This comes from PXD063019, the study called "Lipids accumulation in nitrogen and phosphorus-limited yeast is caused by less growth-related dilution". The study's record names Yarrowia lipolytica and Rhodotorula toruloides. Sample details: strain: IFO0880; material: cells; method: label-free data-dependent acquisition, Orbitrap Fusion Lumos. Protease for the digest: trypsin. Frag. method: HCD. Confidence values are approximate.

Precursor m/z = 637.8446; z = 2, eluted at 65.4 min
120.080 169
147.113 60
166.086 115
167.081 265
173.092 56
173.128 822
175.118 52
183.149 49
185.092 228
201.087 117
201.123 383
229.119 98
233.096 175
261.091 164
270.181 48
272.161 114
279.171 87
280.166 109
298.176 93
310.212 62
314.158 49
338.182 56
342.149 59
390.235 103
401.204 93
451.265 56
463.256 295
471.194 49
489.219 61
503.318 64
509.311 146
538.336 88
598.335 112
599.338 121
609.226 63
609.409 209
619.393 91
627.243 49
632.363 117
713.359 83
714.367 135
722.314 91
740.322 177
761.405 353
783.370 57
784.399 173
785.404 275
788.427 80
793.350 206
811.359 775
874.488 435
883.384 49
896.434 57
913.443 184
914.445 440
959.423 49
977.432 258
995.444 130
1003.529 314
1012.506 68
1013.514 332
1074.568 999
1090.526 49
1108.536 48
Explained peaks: 147.113 is y1, 173.128 is a2, 201.123 is b2, 272.161 is b3, 390.235 is y4, 401.204 is b4, 503.318 is y5, 632.363 is y6, 761.405 is y7, 874.488 is y8, 1003.529 is y9, 1074.568 is y10
Candidate sequences:
1. SIAELEELSGVK [99%]
Modified residues: none; Elemental formula: C55H95N13O21; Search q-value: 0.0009